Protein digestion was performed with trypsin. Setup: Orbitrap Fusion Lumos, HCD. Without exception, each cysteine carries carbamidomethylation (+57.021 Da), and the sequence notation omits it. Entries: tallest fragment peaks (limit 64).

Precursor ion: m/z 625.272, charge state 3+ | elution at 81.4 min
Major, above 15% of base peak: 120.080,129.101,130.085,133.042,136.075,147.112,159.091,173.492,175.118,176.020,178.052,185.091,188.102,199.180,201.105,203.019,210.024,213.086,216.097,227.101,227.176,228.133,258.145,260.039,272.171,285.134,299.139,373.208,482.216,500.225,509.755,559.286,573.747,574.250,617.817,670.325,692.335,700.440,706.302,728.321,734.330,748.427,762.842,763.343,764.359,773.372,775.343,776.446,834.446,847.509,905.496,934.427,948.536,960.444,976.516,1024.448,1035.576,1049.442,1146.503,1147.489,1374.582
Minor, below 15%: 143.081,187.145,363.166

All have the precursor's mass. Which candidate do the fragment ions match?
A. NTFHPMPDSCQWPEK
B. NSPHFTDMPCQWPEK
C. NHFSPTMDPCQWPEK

NTFHPMPDSCQWPEK, listed as A.

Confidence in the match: high
Fragment assignments: {"147.112": "y1", "373.208": "y3", "559.286": "y4", "934.427": "y7", "1049.442": "y8", "1146.503": "y9", "573.747": "y9^2", "1374.582": "y11", "216.097": "b2", "363.166": "b3", "500.225": "b4", "299.139": "b5^2", "728.321": "b6", "129.101": "y1-H2O", "130.085": "y1-NH3", "258.145": "y2-H2O", "670.325": "y5-NH3", "482.216": "b4-H2O", "188.102": "a2", "120.080": "F immonium", "133.042": "C(cam) immonium", "159.091": "W immonium", "574.250": "y9^2+i"}